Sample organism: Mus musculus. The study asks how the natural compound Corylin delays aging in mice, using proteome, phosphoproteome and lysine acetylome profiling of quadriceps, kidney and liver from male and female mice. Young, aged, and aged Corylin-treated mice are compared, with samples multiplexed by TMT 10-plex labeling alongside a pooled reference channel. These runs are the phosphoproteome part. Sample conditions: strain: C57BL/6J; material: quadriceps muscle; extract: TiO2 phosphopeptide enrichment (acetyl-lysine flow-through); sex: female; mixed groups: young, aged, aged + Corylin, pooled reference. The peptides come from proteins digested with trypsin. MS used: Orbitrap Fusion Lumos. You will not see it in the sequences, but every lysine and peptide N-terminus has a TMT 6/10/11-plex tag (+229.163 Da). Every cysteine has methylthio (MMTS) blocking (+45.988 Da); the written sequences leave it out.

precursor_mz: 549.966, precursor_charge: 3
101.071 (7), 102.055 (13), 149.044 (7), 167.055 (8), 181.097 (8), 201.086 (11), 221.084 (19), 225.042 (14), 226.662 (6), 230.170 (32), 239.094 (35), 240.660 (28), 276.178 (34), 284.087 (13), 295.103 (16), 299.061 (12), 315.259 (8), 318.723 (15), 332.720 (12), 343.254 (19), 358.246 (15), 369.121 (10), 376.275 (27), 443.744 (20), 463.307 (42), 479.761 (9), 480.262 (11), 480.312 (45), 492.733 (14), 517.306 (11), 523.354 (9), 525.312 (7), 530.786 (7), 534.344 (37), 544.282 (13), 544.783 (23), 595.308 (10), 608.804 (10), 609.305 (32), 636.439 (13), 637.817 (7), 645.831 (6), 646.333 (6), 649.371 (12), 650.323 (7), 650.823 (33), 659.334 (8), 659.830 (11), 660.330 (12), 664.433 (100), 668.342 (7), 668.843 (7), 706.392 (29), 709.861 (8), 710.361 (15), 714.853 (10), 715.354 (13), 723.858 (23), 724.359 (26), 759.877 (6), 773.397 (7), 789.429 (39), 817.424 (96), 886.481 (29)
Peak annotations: 230.170 tag ion, 240.660 b2(2+), 276.178 b3(2+), 315.259 a1, 332.720 b4(2+), 343.254 b1, 376.275 y1, 443.744 y7-H3PO4(2+), 463.307 y2, 480.312 b2, 492.733 y7(2+), 517.306 p-H3PO4(3+), 523.354 a3, 534.344 y3, 636.439 a4, 649.371 y4, 664.433 b4, 706.392 y5, 789.429 y6-H3PO4, 886.481 y7-H3PO4
Likeliest peptide: IHALPT[+79.9663]GDASK
ID confidence: 99%
Not ruled out: none
Elemental formula: C64[13C]8H121N16[15N]2O23P
Calculated mass: 1646.8799 Da
Intensity explained: 47%
Bond coverage: 9 of 10
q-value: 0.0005